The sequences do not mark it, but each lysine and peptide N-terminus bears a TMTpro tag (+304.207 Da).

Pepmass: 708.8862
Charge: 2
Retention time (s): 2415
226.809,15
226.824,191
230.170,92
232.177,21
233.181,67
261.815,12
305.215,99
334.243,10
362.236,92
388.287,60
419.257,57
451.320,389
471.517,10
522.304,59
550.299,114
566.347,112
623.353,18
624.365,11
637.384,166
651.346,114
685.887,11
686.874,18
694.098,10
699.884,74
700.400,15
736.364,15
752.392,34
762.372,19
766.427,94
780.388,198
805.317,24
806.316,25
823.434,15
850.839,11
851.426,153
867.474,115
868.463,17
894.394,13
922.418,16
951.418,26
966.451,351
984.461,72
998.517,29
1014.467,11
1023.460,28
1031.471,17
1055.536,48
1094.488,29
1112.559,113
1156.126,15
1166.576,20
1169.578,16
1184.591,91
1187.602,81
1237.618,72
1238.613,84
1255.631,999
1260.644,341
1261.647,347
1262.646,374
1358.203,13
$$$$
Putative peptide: GGMTEADK
Confidence: confident, 99%
Error: +0.2 ppm
Backbone bonds with an ion: 7 of 7
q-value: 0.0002
From protein: 3-hydroxybutyryl-CoA dehydrogenase (Bd1850, Q6MM00)
Protein positions: 57-64
Order not fixed by the main ion series: none
Identified fragments: cleaved tag = 305.22, a1+ = 334.24, b1+ = 362.24, b2+ = 419.26, y1+ = 451.32, a3+ = 522.30, b3+ = 550.30, y2+ = 566.35, a4+ = 623.35, y3+ = 637.38, b4+ = 651.35, precursor-H2O++ = 699.88, a5+ = 752.39, b5-H2O+ = 762.37, y4+ = 766.43, b5+ = 780.39, a6+ = 823.43, b6+ = 851.43, y5+ = 867.47, b7+ = 966.45, y6+ = 998.52, y7+ = 1055.54

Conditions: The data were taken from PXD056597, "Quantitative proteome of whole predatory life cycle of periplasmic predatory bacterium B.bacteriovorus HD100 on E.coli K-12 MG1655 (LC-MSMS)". Biological source: Bdellovibrio bacteriovorus HD100. Enzymatic digestion was performed using trypsin. Mass spectrometer: Orbitrap Fusion Lumos.